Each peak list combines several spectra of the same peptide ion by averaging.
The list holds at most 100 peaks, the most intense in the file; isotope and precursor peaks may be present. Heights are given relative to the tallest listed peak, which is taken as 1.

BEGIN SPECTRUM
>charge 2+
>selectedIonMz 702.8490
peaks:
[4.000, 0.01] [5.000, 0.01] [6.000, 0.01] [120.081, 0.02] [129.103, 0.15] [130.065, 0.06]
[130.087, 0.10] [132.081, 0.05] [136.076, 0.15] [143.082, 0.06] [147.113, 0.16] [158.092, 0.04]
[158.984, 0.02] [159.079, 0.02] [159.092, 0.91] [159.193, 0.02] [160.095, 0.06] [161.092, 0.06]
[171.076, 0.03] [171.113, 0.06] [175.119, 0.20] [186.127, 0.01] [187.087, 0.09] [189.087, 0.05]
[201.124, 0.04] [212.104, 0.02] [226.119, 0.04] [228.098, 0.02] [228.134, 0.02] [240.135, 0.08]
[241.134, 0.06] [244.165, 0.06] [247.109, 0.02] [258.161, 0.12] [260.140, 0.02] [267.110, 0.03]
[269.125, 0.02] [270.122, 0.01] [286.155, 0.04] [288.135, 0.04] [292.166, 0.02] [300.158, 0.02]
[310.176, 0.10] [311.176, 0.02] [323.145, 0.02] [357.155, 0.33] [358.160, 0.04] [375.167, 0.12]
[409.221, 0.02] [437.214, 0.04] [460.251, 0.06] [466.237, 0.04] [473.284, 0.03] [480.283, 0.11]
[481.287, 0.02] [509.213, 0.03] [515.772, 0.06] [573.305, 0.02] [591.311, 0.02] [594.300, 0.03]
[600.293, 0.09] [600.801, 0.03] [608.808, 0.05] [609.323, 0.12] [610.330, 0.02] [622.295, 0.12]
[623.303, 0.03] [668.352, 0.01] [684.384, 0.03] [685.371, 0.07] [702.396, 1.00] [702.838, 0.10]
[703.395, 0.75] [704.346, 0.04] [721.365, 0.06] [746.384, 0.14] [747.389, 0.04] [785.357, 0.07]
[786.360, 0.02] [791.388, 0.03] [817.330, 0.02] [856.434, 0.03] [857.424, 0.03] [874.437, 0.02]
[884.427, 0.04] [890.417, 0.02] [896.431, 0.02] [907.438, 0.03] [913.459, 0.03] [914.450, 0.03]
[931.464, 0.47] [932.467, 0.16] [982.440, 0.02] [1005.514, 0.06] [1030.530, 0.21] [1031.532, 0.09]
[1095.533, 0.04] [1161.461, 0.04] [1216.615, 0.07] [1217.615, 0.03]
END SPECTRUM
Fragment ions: 147.11 is y1 +K, 310.18 is y2 +Y, 480.28 is y4 +GL, 609.32 is y5 +E, 746.38 is y6 +H, 874.44 is y7 +Q, 931.46 is y8 +G, 466.24 is y8++, 1030.53 is y9 +V, 515.77 is y9++, 1216.62 is y10 +W, 608.81 is y10++, 189.09 is b2 +ST, 375.17 is b3 +W, 982.44 is b9, 1095.53 is b10 +L, 129.10 is y1-H2O, 130.09 is y1-NH3, 292.17 is y2-H2O, 591.31 is y5-H2O, 856.43 is y7-H2O, 857.42 is y7-NH3, 913.46 is y8-H2O, 600.29 is y10-NH3++, 171.08 is b2-H2O, 357.16 is b3-H2O, 161.09 is a2, 171.11 is int(GL), 258.16 is int(WV-CO), 260.14 is int(TW-CO), 267.11 is int(HE), 270.12 is int(TW-H2O), 286.16 is int(WV), 288.14 is int(TW), 300.16 is int(EGL), 323.15 is int(GQH), 437.21 is int(HEGL), 136.08 is immonium Y, 159.09 is immonium W, 160.10 is immonium W isotope, 311.18 is y2 isotope, 358.16 is b3-H2O isotope, 481.29 is y4 isotope, 600.80 is y10-NH3++ isotope, 610.33 is y5 isotope, 747.39 is y6 isotope, 914.45 is y8-H2O isotope, 932.47 is y8 isotope, 1031.53 is y9 isotope, 1217.62 is y10 isotope
First choice: STWVGQHEGLYK, near certain
Share of listed intensity explained: 56%
Bond coverage: 10 of 11
From protein: Oligopeptidase A (prlC, P27298)
Protein positions: 97-108

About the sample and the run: This sample is of Escherichia coli origin. The data were collected using HCD fragmentation.